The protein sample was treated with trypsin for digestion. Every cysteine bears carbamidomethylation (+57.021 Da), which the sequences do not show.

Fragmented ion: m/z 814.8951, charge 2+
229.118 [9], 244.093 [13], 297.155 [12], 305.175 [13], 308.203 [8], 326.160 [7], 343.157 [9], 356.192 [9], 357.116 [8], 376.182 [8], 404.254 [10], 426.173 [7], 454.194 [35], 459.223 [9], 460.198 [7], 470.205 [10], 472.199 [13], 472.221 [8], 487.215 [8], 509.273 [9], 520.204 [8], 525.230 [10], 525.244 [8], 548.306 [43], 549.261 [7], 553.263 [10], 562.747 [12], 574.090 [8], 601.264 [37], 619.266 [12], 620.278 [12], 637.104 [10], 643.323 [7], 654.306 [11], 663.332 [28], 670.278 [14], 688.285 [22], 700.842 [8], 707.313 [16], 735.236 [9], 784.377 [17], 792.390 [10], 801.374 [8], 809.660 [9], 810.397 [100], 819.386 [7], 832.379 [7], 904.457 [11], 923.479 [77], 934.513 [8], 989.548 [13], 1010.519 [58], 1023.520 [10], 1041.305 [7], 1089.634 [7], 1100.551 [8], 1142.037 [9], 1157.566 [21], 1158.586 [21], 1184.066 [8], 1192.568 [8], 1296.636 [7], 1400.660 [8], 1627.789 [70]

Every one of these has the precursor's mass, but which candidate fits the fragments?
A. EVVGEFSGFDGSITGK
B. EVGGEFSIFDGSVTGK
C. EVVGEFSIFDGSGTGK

Answer: B
Matched b and y ions stand at 3 for A, 14 for B and 3 for C.

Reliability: almost certain, 99%
What each peak is:
229.12: b2
244.09: int GGE
343.16: b4
404.25: y4
454.19: b5-H2O
472.20: b5
548.31: y6
601.26: b6-H2O
619.27: b6
663.33: y7
688.29: b7-H2O
700.84: y14(2+)
792.39: y8-H2O
801.37: b8-H2O
810.40: y8
819.39: b8
923.48: y9
1010.52: y10
1157.57: y11
1400.66: y14